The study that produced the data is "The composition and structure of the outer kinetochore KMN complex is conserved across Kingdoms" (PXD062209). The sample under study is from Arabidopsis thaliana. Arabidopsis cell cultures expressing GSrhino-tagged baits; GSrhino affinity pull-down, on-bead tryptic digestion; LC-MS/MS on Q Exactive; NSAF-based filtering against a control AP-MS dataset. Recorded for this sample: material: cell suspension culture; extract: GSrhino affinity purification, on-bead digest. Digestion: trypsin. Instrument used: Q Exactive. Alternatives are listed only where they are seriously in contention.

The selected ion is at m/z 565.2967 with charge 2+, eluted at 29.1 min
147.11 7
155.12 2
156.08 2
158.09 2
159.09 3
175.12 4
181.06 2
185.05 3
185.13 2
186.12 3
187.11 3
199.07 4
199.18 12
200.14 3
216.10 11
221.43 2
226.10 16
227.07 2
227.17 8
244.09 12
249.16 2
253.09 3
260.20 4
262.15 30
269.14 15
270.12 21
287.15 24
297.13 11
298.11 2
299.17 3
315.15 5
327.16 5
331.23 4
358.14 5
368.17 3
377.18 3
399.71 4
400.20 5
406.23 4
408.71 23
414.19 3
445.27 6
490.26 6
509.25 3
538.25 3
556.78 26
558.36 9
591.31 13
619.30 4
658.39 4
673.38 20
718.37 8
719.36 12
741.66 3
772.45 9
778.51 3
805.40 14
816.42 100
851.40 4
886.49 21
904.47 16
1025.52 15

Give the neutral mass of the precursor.
Applying (m/z − 1.00728) × 2 yields 1128.579 Da.

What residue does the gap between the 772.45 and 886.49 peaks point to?
The gap equals 114.04 and corresponds to asparagine (N), which has a residue mass of 114.04.

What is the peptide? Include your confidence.
NENVDLNAIK
Est. probability: 0.99

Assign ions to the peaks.
147.11 y1, 216.10 a2, 227.07 b2-17, 244.09 b2, 260.20 y2, 299.17 int(LNA), 331.23 y3, 358.14 b3, 445.27 y4, 556.78 p-17^2, 558.36 y5, 673.38 y6, 772.45 y7, 886.49 y8
Probably co-isolated: ILVSVEGANTK, 2+, precursor 565.82. Ions: 227.17 b2, 490.26 y5, 718.37 y7, 805.40 y8, 904.47 y9